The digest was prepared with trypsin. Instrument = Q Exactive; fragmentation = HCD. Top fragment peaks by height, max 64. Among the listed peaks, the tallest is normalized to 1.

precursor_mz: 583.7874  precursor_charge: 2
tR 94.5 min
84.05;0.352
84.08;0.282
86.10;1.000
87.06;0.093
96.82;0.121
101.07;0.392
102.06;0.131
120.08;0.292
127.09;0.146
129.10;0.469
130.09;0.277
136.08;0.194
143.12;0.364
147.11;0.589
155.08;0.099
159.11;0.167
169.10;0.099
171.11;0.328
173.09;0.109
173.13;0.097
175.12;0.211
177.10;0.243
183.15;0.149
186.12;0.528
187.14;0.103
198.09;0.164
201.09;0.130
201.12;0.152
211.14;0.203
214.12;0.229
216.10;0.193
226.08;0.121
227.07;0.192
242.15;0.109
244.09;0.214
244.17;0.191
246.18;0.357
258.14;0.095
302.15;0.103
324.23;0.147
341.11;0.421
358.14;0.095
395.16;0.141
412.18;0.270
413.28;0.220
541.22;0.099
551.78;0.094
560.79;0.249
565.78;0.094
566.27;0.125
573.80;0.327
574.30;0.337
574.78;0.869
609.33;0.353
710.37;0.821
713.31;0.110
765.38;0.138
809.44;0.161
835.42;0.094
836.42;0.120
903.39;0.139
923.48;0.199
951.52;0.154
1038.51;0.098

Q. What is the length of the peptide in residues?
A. Residues: 10.

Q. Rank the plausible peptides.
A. QDNVTSFEVK, probability 0.99

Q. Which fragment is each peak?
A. 147.11: y1, 246.18: y2, 609.33: y5, 710.37: y6, 809.44: y7, 923.48: y8, 1038.51: y9, 244.09: b2, 358.14: b3, 129.10: y1-H2O, 130.09: y1-NH3, 226.08: b2-H2O, 227.07: b2-NH3, 341.11: b3-NH3, 541.22: b5-NH3, 903.39: b8-H2O, 101.07: a1, 216.10: a2, 574.78: precursor-H2O 2+, 84.05: E-H2O immonium, 84.08: K-NH3 immonium, 87.06: N immonium, 102.06: E immonium, 120.08: F immonium

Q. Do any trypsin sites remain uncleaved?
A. None were missed.

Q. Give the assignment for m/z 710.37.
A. m/z 710.37 corresponds to y6, i.e. the last 6 residues (TSFEVK), charge 1+.

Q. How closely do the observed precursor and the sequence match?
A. theoretical_mz=583.7880; error=-1.1 ppm.

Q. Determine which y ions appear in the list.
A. y1, y2, y5, y6, y7, y8 and y9.